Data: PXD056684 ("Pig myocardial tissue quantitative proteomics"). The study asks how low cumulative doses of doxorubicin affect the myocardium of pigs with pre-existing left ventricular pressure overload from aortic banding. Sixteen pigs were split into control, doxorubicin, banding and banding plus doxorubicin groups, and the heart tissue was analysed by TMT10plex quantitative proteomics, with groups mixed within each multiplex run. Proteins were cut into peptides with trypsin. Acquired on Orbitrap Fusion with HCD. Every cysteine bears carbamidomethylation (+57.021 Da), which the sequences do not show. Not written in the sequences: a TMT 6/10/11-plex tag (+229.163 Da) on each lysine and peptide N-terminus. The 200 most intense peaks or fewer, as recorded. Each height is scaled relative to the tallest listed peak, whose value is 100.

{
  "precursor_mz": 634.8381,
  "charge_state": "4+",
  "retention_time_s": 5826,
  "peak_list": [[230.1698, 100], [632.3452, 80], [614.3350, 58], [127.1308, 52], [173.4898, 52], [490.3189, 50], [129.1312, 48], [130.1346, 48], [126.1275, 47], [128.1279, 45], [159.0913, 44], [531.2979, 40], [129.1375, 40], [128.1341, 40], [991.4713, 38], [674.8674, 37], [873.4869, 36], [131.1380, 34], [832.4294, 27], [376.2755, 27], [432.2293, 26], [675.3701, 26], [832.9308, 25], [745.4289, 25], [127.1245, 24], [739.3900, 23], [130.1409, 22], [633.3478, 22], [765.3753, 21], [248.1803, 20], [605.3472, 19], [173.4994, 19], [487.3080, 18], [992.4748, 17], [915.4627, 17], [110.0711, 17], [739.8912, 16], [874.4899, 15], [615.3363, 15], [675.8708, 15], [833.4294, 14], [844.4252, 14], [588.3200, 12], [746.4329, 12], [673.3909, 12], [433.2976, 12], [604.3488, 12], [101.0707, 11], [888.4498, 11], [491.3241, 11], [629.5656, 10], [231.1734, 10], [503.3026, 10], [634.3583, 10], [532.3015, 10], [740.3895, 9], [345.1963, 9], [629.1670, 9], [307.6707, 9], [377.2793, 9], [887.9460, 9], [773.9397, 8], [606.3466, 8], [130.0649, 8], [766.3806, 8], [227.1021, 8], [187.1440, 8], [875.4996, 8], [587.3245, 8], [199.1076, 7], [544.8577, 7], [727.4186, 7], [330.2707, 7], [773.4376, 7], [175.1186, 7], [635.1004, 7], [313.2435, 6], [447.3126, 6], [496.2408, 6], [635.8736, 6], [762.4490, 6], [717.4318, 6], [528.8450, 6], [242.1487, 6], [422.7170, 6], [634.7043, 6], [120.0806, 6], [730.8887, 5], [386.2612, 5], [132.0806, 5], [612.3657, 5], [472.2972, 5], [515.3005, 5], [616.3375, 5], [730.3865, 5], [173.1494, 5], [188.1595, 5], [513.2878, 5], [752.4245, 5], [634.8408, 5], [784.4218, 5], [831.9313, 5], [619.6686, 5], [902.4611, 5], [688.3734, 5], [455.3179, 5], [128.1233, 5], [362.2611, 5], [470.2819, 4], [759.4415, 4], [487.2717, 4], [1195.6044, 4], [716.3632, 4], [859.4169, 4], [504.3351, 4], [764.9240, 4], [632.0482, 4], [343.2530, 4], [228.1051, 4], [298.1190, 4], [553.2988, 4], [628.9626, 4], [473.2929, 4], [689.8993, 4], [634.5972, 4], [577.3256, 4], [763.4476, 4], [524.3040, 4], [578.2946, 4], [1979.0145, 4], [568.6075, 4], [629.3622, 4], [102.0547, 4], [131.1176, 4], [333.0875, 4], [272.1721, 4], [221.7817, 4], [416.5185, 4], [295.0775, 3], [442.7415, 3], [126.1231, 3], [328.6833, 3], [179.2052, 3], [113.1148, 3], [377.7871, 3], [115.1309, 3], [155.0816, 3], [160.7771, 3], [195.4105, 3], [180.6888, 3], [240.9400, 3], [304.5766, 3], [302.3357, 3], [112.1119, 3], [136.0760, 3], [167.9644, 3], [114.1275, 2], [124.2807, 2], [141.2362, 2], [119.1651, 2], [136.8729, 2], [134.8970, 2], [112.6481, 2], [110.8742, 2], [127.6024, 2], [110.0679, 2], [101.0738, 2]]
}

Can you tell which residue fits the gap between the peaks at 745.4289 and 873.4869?
The peaks are 128.0580 apart, matching glutamine (Q) with residue mass 128.0586.

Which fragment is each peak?
| m/z | ion |
|---|---|
| 376.2755 | y1 +K |
| 433.2976 | y2 +G |
| 490.3189 | y3 +G |
| 605.3472 | y4 +D |
| 765.3753 | y5 +C |
| 991.4713 | y7 +PE |
| 496.2408 | y7++ |
| 674.8674 | y8++ +K |
| 739.3900 | y9++ +E |
| 832.4294 | y10++ +W |
| 345.1963 | b1 +D |
| 432.2293 | b2 +S |
| 531.2979 | b3 +V |
| 632.3452 | b4 +T |
| 745.4289 | b5 +L |
| 873.4869 | b6 +Q |
| 773.4376 | b9++ +WEK |
| 473.2929 | y3-NH3 |
| 588.3200 | y4-NH3 |
| 730.3865 | y9-H2O++ |
| 887.9460 | y11-NH3++ |
| 513.2878 | b3-H2O |
| 614.3350 | b4-H2O |
| 727.4186 | b5-H2O |
| 764.9240 | b9-NH3++ |
| 503.3026 | a3 |
| 604.3488 | a4 |
| 717.4318 | a5 |
| 634.8408 | precursor++++ |
| 199.1076 | internal-PE-CO |
| 227.1021 | internal-PE |
| 242.1487 | internal-LQ |
| 333.0875 | internal-CDG |
| 455.3179 | internal-KP |
| 487.3080 | internal-EK |
| 673.3909 | internal-WEK |
| 101.0707 | imm Q |
| 102.0547 | imm E |
| 159.0913 | imm W |
| 230.1698 | whole tag |
| 126.1231 | reporter |
| 126.1275 | reporter |
| 127.1245 | reporter |
| 127.1308 | reporter |
| 128.1233 | reporter |
| 128.1279 | reporter |
| 128.1341 | reporter |
| 129.1312 | reporter |
| 129.1375 | reporter |
| 130.1346 | reporter |
| 130.1409 | reporter |
| 131.1380 | reporter |
| 231.1734 | whole tag iso1 |
| 377.2793 | y1 iso1 |
| 491.3241 | y3 iso1 |
| 532.3015 | b3 iso1 |
| 606.3466 | y4 iso1 |
| 615.3363 | b4-H2O iso1 |
| 616.3375 | b4-H2O iso2 |
| 633.3478 | b4 iso1 |
| 675.3701 | y8++ iso1 |
| 675.8708 | y8++ iso2 |
| 730.8887 | y9-H2O++ iso1 |
| 739.8912 | y9++ iso1 |
| 740.3895 | y9++ iso2 |
| 746.4329 | b5 iso1 |
| 766.3806 | y5 iso1 |
| 773.9397 | b9++ iso1 |
| 832.9308 | y10++ iso1 |
| 833.4294 | y10++ iso2 |
| 874.4899 | b6 iso1 |
| 875.4996 | b6 iso2 |
| 888.4498 | y11-NH3++ iso1 |
| 992.4748 | y7 iso1 |

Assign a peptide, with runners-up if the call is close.
DSVTLQWEKPECDGGK
Match probability: 99%
Lower-ranked matches: nothing close

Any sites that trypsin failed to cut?
Count: 0.